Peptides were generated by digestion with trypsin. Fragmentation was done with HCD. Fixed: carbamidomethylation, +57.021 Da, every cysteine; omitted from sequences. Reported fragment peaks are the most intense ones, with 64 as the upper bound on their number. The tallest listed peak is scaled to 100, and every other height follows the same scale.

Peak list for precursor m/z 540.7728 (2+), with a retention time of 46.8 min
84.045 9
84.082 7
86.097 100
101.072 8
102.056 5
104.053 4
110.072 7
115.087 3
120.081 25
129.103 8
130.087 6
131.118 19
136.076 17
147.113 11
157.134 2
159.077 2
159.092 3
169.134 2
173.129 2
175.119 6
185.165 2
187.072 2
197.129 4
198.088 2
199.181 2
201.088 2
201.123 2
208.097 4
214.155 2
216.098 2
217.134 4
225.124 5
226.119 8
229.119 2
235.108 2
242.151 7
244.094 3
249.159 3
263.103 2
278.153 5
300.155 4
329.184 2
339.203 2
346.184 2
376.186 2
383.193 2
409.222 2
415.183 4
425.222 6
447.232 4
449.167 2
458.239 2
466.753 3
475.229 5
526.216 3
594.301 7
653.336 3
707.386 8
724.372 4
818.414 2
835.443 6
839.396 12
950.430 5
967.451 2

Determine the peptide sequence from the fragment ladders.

Converting the precursor at m/z 540.7728 (2+) to neutral mass gives 1079.531 Da.

y-ion ladder, read starting at the C-terminus, from H2O plus a proton (19.018):
y1 147.113: +128.095 = K
y2 278.153: +131.040 = M
y3 425.222: +147.069 = F
y5 653.336: +228.114 = maybe D + L/I, or E + V; order not shown
y6 724.372: +71.036 = A
y7 839.396: +115.024 = D
y8 967.451: +128.055 = Q
Mass difference, last y ion to MH+: 113.09 = L/I

These steps get as far as LQDA<228.114>FMK, leaving the gaps open. L = Leu or Ile.

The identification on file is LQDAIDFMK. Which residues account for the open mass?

228.114: ID, 228.111 by calculation
The whole peptide comes to 1079.532 Da, against 1079.531 measured.

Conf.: confident
Ions assigned: {"84.045": "imm Q-NH3", "84.082": "imm K-NH3", "86.097": "imm L/I", "101.072": "imm Q", "104.053": "imm M", "120.081": "imm F", "129.103": "y1-H2O", "130.087": "y1-NH3", "147.113": "y1", "159.077": "int. DA-CO", "187.072": "int. DA", "201.123": "int. ID-CO", "214.155": "a2", "216.098": "int. QD-CO", "225.124": "b2-NH3", "229.119": "int. ID", "235.108": "int. DF-CO", "242.151": "b2", "244.094": "int. QD", "263.103": "int. DF", "278.153": "y2", "300.155": "int. DAI", "329.184": "a3", "376.186": "int. IDF", "415.183": "int. DAID", "425.222": "y3", "475.229": "y8-H2O^2+", "653.336": "y5", "724.372": "y6", "839.396": "y7", "950.430": "y8-NH3", "967.451": "y8"}